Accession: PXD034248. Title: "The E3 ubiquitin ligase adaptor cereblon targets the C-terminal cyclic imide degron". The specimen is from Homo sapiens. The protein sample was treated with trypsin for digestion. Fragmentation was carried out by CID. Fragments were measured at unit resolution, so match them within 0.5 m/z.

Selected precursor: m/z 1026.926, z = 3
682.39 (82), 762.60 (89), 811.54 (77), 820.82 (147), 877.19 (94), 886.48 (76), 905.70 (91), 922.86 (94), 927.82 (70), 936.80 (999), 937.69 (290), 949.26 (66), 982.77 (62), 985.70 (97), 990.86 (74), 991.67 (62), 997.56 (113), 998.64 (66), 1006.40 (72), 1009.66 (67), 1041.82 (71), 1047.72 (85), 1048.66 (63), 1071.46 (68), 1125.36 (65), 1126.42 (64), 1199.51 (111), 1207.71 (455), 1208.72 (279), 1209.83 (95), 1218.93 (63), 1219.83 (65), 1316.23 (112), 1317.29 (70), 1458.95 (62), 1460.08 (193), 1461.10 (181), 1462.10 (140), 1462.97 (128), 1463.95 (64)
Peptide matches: {"[+304.2071]-SYSMIVNNLLK[+304.2071]PISVEGSSK[+304.2071]": "near certain, 99%"}
PTMs: a TMTpro tag on the N-terminus, a TMTpro tag on K11 and a TMTpro tag on K20 | Calculated mass: 3077.7616 Da | Intensity explained: 51% | Backbone bonds with an ion: 8 of 19 | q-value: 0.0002 | Protein's organism: Homo sapiens | Order taken from the database: S1-I5, N8-L9, P12-I13, S14-E16, G17-K20
Ions assigned:
- 682.39: y4
- 997.56: y7 +SVE
- 1207.71: y9 +PI
- 820.82: y10²⁺ +K[+304.2071]
- 877.19: y11²⁺ +L
- 990.86: y13²⁺ +NL
- 1047.72: y14²⁺ +N
- 886.48: b5
- 936.80: b11²⁺
- 1041.82: b13²⁺ +PI
- 1199.51: b16²⁺ +SVE
- 998.64: y7 M+1
- 1208.72: y9 M+1